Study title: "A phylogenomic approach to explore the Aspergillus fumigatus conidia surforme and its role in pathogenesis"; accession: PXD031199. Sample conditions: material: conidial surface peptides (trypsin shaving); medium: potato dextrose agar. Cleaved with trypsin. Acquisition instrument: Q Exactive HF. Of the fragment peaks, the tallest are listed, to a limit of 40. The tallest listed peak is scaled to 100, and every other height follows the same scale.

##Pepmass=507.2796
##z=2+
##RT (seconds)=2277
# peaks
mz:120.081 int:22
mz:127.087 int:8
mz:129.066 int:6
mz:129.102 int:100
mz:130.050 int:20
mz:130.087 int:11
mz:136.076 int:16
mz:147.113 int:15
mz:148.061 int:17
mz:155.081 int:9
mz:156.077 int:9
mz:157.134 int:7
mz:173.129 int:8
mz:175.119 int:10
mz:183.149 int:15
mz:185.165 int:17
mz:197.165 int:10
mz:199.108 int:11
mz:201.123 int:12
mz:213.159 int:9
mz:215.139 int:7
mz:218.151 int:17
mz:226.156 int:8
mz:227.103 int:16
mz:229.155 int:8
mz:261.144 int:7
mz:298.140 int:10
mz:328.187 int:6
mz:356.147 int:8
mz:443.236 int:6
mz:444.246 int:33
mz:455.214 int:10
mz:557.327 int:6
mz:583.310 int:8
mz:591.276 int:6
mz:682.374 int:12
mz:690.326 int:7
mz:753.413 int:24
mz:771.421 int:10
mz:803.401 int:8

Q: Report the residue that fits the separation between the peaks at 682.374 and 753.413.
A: A residue mass of 71.037, that of alanine (A), matches the observed gap of 71.039.

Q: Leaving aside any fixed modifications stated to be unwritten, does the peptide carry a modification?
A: No modifications to list.

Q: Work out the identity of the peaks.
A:
* 148.06 = y1 +E
* 261.14 = y2 +I
* 226.16 = b2 +KP
* 583.31 = b5 +EEV
* 682.37 = b6 +V
* 753.41 = b7 +A
* 130.05 = y1-18

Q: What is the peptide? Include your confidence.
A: KPEEVVAIE (prob. 99%)